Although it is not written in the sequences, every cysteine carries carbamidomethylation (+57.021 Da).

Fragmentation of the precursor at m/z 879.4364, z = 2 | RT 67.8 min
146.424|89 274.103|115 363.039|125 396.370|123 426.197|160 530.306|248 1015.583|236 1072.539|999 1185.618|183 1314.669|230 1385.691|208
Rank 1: ADSVAELGEQIDNLQR
Conf.: probable, 90%
Calculated monoisotopic mass: 1756.8592 Da | Explained intensity: 79% | Backbone bonds with an ion: 6 of 15 | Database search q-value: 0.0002 | Neutral mass: 1756.858 Da | Termini: one end was not made by the enzyme | Stretches of unproven order: A1-S3, G8-D12, N13-R16
Labelled peaks:
b3 274.103
b5-H2O 426.197
y4 530.306
y9 1072.539
y10 1185.618
y11 1314.669
y12 1385.691

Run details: Source species: Mus musculus. The study examines homozygous knock-in mice carrying the myofibrillar myopathy-associated filamin C p.W2711X truncation to uncover mechanisms of sarcomeric lesion formation. Type I and type II fibers were laser-microdissected from soleus muscle of homozygous and wild-type mice and compared by label-free spectral-counting proteomics. Recorded for this sample: material: soleus muscle fiber sarcoplasm, laser-microdissected; extract: tryptic digest. The peptides come from proteins digested with trypsin. Measurements were performed with Q Exactive as the instrument.